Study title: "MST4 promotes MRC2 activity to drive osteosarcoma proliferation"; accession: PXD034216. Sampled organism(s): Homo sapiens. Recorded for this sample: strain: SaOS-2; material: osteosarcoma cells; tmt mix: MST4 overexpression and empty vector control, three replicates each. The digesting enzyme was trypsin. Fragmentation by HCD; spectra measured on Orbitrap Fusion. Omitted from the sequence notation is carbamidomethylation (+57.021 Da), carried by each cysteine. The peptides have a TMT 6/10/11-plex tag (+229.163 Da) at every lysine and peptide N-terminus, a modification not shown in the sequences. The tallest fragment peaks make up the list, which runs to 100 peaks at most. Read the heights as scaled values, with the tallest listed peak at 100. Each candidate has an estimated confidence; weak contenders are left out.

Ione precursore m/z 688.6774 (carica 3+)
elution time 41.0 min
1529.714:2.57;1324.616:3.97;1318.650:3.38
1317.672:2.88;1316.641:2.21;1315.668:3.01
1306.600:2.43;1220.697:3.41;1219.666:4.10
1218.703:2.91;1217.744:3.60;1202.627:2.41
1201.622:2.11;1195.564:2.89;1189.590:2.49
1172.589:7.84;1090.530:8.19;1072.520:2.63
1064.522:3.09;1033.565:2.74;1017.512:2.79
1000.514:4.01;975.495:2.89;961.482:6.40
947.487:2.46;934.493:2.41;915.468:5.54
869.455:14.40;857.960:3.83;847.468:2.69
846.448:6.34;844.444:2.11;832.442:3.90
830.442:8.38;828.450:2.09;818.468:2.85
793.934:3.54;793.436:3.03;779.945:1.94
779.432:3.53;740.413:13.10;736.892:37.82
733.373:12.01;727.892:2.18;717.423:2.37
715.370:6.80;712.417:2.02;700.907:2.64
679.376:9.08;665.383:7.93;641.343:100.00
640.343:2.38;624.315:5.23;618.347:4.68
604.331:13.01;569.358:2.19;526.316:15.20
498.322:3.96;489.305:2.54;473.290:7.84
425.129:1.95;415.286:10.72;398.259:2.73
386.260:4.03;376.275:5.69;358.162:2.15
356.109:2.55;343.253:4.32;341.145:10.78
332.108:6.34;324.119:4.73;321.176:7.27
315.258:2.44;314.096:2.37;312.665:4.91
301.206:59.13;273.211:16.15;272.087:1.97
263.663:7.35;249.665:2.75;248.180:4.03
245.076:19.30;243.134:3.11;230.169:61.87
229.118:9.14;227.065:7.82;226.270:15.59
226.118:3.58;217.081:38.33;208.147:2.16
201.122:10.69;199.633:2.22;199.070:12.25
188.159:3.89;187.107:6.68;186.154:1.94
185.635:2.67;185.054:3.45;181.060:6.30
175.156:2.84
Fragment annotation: y7 (1064.522) | y8 (1195.564) | y9 (1324.616) | b1 (301.206) | b2 (398.259) | b3 (526.316) | b4 (641.343) | b5 (740.413) | b6 (869.455) | b8^2 (679.376) | b9^2 (736.892) | b10^2 (793.436) | b11^2 (857.960) | b12^2 (915.468) | y2-H2O (217.081) | y3-H2O (332.108) | y9-H2O (1306.600) | b4-NH3 (624.315) | b9-H2O^2 (727.892) | a1 (273.211) | a3 (498.322) | a5 (712.417) | internal-VE-CO (201.122) | internal-PQ (226.118) | internal-ED-H2O (227.065) | internal-VE (229.118) | internal-LE (243.134) | internal-ED (245.076) | internal-PQD (341.145) | internal-DLE (358.162) | internal-KD (473.290) | internal-MK (489.305) | internal-MKD (604.331) | internal-EMK (618.347) | internal-EMKD (733.373) | cleaved tag (230.169) | b10^2 isotope (793.934)
Possible identities:
* APQDVEMKDLEDES (almost certain, 99%)
Chemical formula: C81[13C]8H144N18[15N]2O33S
Theoretical neutral mass: 2063.0134 Da
Precursor mass error: -1.5 ppm
Explained intensity: 67%
Bond coverage: 12 of 13
Precursor neutral mass: 2063.010 Da